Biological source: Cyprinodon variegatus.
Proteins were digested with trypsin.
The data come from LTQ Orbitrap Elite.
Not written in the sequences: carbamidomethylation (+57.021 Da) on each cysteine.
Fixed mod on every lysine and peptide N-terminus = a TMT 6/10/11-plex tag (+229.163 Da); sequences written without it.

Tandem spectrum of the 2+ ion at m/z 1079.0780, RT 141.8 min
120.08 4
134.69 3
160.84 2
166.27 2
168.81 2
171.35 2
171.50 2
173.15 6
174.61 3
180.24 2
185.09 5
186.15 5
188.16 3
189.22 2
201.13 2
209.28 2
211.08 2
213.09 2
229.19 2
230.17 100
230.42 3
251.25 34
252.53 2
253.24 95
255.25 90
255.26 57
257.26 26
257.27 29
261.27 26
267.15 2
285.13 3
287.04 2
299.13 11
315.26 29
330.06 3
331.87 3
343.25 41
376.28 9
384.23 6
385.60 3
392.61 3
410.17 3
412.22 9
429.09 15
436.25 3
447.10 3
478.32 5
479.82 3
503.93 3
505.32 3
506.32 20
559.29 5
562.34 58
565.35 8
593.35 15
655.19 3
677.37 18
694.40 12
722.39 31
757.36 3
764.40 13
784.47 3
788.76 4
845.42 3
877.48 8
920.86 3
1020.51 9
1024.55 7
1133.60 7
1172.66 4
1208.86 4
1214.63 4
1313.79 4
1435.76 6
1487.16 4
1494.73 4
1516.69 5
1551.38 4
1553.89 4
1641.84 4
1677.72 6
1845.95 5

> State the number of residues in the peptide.
A total of 16 residues.

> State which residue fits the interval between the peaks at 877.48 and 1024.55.
The gap equals 147.07 and corresponds to phenylalanine (F), which has a residue mass of 147.07.

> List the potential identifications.
1. LYSEPSGGIFLSN[Deamidated]GEK, probability 99%

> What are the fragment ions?
imm F 120.08; whole tag 230.17; int PSGG 299.13; a1 315.26; b1 343.25; y1 376.28; int PSGGI 412.22; a2 478.32; y2 505.32; b2 506.32; int PSGGIF 559.29; y3 562.34; a3 565.35; b3 593.35; y4 677.37; a4 694.40; b4 722.39; y5 764.40; y6 877.48; b8 1020.51; y7 1024.55; b9 1133.60; y12 1435.76

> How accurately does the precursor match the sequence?
Compared with the calculated m/z (1079.0776), the error amounts to +0.3 ppm.

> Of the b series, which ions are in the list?
b1, b2, b3, b4, b8 and b9.

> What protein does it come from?
Cytochrome P450, family 2, subfamily N, polypeptide 13 (A0A3Q2CA26), residues 114 to 129 (shared; other genes: 2).